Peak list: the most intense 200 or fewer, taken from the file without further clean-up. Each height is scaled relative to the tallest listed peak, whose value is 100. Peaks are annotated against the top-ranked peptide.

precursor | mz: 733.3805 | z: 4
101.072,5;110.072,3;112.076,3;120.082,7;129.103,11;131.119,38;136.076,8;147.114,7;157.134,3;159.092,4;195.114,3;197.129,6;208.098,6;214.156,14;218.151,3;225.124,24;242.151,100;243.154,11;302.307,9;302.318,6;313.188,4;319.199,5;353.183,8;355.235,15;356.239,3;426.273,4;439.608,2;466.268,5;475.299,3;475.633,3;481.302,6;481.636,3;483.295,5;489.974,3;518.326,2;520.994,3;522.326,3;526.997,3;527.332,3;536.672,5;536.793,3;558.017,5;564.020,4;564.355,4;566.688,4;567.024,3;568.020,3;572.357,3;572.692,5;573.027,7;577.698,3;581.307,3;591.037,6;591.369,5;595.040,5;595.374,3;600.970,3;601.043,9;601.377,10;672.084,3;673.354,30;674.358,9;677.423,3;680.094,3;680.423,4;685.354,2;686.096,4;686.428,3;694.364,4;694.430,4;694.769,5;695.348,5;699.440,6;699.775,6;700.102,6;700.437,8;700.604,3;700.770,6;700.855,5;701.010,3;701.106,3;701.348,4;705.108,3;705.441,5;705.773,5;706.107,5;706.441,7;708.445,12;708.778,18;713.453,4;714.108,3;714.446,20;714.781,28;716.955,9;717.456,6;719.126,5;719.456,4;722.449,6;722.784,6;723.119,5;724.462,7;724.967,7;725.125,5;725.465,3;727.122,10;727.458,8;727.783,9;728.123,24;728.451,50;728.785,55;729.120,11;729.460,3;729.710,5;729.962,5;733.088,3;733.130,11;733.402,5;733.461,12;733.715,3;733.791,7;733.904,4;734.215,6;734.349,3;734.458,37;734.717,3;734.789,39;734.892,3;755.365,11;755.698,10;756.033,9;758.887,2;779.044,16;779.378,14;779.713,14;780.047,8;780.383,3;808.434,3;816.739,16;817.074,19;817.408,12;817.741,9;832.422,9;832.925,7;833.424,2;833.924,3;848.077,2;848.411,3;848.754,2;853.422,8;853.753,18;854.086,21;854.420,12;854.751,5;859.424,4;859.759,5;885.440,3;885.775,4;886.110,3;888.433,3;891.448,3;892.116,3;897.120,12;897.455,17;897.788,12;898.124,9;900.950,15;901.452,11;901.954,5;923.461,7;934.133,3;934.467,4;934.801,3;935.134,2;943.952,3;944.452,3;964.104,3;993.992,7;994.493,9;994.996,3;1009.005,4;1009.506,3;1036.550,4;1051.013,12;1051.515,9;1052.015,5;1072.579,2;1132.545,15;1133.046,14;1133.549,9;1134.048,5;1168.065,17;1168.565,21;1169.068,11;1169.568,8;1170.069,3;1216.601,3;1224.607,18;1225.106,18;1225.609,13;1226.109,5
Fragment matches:
| m/z | ion |
|---|---|
| 147.11 | y1 |
| 218.15 | y2 |
| 319.20 | y3 |
| 673.35 | y6 |
| 1072.58 | y9 |
| 536.79 | y9++ |
| 694.36 | y12++ |
| 758.89 | y13++ |
| 832.42 | y14++ |
| 900.95 | y15++ |
| 600.97 | y15+++ |
| 993.99 | y16++ |
| 1051.01 | y17++ |
| 701.01 | y17+++ |
| 1132.55 | y18++ |
| 755.37 | y18+++ |
| 1168.07 | y19++ |
| 779.04 | y19+++ |
| 1224.61 | y20++ |
| 816.74 | y20+++ |
| 859.42 | y21+++ |
| 897.12 | y22+++ |
| 705.11 | y23++++ |
| 242.15 | b2 |
| 355.24 | b3 |
| 483.30 | b4 |
| 129.10 | y1-H2O |
| 685.35 | y12-H2O++ |
| 225.12 | b2-NH3 |
| 466.27 | b4-NH3 |
| 214.16 | a2 |
| 313.19 | internal-QLA |
| 426.27 | internal-LQLA |
| 101.07 | immonium Q |
| 110.07 | immonium H |
| 120.08 | immonium F |
| 136.08 | immonium Y |
| 159.09 | immonium W |
| 243.15 | b2 isotope |
| 356.24 | b3 isotope |
| 674.36 | y6 isotope |
| 701.35 | y17+++ isotope |
| 755.70 | y18+++ isotope |
| 756.03 | y18+++ 2nd isotope |
| 779.38 | y19+++ isotope |
| 779.71 | y19+++ 2nd isotope |
| 780.05 | y19+++ 3rd isotope |
| 817.07 | y20+++ isotope |
| 817.41 | y20+++ 2nd isotope |
| 817.74 | y20+++ 3rd isotope |
| 832.93 | y14++ isotope |
| 833.42 | y14++ 2nd isotope |
| 833.92 | y14++ 3rd isotope |
| 859.76 | y21+++ isotope |
| 897.46 | y22+++ isotope |
| 897.79 | y22+++ 2nd isotope |
| 898.12 | y22+++ 3rd isotope |
| 901.45 | y15++ isotope |
| 901.95 | y15++ 2nd isotope |
| 994.49 | y16++ isotope |
| 995.00 | y16++ 2nd isotope |
| 1051.52 | y17++ isotope |
| 1052.02 | y17++ 2nd isotope |
| 1133.05 | y18++ isotope |
| 1133.55 | y18++ 2nd isotope |
| 1134.05 | y18++ 3rd isotope |
| 1168.57 | y19++ isotope |
| 1169.07 | y19++ 2nd isotope |
| 1169.57 | y19++ 3rd isotope |
| 1225.11 | y20++ isotope |
| 1225.61 | y20++ 2nd isotope |
| 1226.11 | y20++ 3rd isotope |
Proposed sequence: LQLQLAYNWHFELSDRKDPQETAK
Estimated probability: 99%
Modified residues: none
Chemical formula: C132H200N36O40
Monoisotopic mass: 2929.4723 Da
Precursor mass error: +7.0 ppm
Explained intensity: 45%
Bonds covered: 17 of 23
From protein: Major vault protein (MVP, Q3SYU9)
Protein positions: 537-560
Taxon: Bos taurus
Measured neutral mass: 2929.493 Da
Residues the ladder does not order: L13-D15, R16-D18, P19-E21

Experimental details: Sample origin: Bos taurus. The sample: material: in vitro matured oocytes (pool of 200). Digest: trypsin. Recorded on Q Exactive.